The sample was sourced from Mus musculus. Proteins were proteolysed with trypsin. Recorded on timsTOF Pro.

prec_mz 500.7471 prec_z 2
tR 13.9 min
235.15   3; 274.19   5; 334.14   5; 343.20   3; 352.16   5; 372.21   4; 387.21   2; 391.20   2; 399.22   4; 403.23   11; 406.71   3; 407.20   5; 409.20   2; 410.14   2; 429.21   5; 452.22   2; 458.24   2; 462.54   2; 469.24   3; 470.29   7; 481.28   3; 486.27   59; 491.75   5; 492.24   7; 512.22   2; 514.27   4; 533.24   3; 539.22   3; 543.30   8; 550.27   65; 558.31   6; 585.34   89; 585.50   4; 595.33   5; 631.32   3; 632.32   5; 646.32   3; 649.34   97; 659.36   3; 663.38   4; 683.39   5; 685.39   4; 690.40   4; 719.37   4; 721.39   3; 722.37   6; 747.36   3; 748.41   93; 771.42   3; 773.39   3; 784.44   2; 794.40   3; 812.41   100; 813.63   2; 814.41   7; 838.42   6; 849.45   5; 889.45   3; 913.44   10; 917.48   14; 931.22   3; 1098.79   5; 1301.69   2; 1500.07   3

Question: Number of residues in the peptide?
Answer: Peptide length = 8 residues.

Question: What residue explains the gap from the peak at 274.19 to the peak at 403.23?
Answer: A gap of 129.04 fits glutamate (E), residue mass 129.04.

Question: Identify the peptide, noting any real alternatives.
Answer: {"STYVM(ox)EVR": 0.99}

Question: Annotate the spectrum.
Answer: y2 = 274.19 | b3-H2O = 334.14 | b3 = 352.16 | y3 = 403.23 | y6^2 = 406.71 | y4-CH4SO = 486.27 | precursor-H2O^2 = 491.75 | precursor-NH3^2 = 492.24 | y4-NH3 = 533.24 | y4 = 550.27 | y5-CH4SO = 585.34 | y5-H2O = 631.32 | y5-NH3 = 632.32 | y5 = 649.34 | y6-CH4SO = 748.41 | y6-H2O = 794.40 | y6 = 812.41 | y7-CH4SO = 849.45 | y7 = 913.44